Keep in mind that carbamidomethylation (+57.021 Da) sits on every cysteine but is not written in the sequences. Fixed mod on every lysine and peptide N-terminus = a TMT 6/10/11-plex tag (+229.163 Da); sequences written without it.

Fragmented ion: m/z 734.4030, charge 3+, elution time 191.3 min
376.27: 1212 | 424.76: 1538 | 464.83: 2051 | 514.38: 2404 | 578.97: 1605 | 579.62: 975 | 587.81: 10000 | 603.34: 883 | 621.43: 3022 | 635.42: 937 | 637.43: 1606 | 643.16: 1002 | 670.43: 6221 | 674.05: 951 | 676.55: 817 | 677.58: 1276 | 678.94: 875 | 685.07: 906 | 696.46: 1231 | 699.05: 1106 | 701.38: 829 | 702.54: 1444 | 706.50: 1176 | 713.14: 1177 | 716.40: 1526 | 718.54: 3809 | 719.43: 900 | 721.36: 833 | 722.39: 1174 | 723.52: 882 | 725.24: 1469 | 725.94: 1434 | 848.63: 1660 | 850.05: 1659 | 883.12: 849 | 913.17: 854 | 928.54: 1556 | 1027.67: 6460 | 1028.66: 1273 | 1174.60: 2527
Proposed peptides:
1. TWQGLIVPDNPPYDK (0.90)
Modified residues: only the fixed ones; Elemental formula: C97[13C]8H159N21[15N]2O28; Theoretical neutral mass: 2200.1934 Da; Precursor mass error: -2.8 ppm; Matched intensity: 50%; Bonds covered: 6 of 14; Species: Rattus norvegicus; Observed mass: 2200.187 Da
Explained peaks:
376.27: 1212 "y1" | 424.76: 1538 "y5^2+" | 464.83: 2051 "unknown" | 514.38: 2404 "b7^2+" | 578.97: 1605 "y8-H2O^2+" | 579.62: 975 "unknown" | 587.81: 10000 "y8^2+" | 603.34: 883 "unknown" | 621.43: 3022 "unknown" | 635.42: 937 "unknown" | 637.43: 1606 "y9^2+ or y3-NH3" | 643.16: 1002 "unknown" | 670.43: 6221 "unknown" | 674.05: 951 "unknown" | 676.55: 817 "unknown" | 677.58: 1276 "b10^2+" | 678.94: 875 "unknown" | 685.07: 906 "y10-H2O^2+" | 696.46: 1231 "unknown" | 699.05: 1106 "unknown" | 701.38: 829 "unknown" | 702.54: 1444 "b4" | 706.50: 1176 "unknown" | 713.14: 1177 "unknown" | 716.40: 1526 "unknown" | 718.54: 3809 "unknown" | 719.43: 900 "unknown" | 721.36: 833 "unknown" | 722.39: 1174 "unknown" | 723.52: 882 "unknown" | 725.24: 1469 "unknown" | 725.94: 1434 "b11^2+" | 848.63: 1660 "y5" | 850.05: 1659 "unknown" | 883.12: 849 "unknown" | 913.17: 854 "unknown" | 928.54: 1556 "b6" | 1027.67: 6460 "b7" | 1028.66: 1273 "b7 isotope" | 1174.60: 2527 "y8"

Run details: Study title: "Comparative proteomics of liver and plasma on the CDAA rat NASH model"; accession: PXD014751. The origin of the sample is Rattus norvegicus. The sample: strain: Han Wistar (RjHan:WI); time: 12 weeks on diet; diet: CDAA and CSAA animals mixed in one TMT plex. Proteins were digested with trypsin. Instrument used: Orbitrap Fusion Lumos. Fragmentation used: CID. Fragments were measured at unit resolution, so match them within 0.5 m/z.